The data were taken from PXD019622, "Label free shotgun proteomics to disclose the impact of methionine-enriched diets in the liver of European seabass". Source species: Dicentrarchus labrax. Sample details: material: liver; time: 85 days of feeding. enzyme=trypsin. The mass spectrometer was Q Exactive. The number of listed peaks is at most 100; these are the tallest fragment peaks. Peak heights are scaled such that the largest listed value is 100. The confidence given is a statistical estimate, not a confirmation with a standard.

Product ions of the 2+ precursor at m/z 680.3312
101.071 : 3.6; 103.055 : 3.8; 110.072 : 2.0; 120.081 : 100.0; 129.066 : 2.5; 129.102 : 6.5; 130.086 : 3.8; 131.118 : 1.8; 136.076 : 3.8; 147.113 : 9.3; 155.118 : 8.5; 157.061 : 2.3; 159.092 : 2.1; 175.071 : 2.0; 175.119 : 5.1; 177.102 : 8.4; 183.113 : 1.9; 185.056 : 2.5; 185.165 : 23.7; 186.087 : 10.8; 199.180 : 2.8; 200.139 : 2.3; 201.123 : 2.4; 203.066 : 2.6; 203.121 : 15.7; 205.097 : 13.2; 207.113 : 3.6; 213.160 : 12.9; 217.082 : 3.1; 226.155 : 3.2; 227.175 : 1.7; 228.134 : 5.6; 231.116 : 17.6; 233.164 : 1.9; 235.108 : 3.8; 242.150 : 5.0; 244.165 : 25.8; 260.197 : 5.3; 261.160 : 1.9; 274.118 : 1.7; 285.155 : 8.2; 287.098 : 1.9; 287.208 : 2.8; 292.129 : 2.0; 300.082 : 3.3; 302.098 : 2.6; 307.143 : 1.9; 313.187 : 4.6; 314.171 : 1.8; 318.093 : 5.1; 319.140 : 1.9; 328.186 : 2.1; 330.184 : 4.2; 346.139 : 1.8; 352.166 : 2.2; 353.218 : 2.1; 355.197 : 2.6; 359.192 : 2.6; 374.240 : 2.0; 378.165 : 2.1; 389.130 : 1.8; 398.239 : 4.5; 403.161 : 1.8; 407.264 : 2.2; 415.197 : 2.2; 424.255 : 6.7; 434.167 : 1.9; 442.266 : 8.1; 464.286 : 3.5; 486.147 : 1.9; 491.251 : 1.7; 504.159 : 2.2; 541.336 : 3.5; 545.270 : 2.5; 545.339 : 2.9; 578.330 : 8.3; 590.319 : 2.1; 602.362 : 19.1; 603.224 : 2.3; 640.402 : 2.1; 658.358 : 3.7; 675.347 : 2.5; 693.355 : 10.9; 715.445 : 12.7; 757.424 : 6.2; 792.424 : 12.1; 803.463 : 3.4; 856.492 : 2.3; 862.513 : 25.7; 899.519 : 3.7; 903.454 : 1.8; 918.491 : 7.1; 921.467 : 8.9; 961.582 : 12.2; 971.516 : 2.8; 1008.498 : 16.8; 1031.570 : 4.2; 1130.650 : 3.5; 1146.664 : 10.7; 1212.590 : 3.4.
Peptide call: FGFSEVDNGFLK, probability 0.99
Formula: C64H90N14O19; Mass error: -2.1 ppm; Explained intensity: 36%; Backbone bonds with an ion: 11 of 11; From protein: Acyl-coenzyme A oxidase (acox1, A0A8C4HZJ5)
Explained peaks: 120.08 imm F, 129.10 y1-H2O, 130.09 y1-NH3, 147.11 y1, 177.10 a2, 205.10 b2, 260.20 y2, 274.12 int(GFS-H2O), 287.10 int(DNG), 292.13 int(GFS), 319.14 int(NGF), 352.17 b3, 407.26 y3, 434.17 int(DNGF), 464.29 y4, 578.33 y5, 675.35 y6-H2O, 693.36 y6, 792.42 y7, 903.45 y8-H2O, 921.47 y8, 1008.50 y9, 1212.59 y11